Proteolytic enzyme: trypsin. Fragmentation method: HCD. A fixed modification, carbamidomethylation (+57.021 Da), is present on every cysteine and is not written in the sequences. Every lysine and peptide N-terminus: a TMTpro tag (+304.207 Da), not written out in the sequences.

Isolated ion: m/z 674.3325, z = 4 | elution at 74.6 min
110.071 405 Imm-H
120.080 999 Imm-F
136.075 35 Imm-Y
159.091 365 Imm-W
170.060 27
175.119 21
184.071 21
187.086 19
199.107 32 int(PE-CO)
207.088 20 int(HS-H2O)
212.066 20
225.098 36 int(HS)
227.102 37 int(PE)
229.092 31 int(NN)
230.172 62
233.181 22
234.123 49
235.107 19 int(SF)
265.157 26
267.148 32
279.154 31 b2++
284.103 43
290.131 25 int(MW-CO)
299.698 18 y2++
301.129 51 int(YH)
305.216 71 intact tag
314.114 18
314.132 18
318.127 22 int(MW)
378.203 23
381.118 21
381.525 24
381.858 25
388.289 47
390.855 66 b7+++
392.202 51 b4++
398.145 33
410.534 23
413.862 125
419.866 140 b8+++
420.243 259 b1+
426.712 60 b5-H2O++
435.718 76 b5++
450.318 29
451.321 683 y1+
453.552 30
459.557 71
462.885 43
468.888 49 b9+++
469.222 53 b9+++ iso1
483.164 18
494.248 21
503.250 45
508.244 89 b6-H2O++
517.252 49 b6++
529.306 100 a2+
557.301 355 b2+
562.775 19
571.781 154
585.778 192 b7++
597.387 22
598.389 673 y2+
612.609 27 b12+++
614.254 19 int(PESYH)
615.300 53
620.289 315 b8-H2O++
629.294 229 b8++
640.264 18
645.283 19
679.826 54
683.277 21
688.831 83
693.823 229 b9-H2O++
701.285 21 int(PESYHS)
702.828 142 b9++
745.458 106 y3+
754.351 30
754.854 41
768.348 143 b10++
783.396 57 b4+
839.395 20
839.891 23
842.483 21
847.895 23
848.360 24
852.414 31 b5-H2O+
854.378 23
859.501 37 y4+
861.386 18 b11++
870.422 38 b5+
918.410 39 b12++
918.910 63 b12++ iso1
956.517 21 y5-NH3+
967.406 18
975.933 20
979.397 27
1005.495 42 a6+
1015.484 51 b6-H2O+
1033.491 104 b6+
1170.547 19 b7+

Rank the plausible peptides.
1) DHPESYHSFMWNNFFK	99%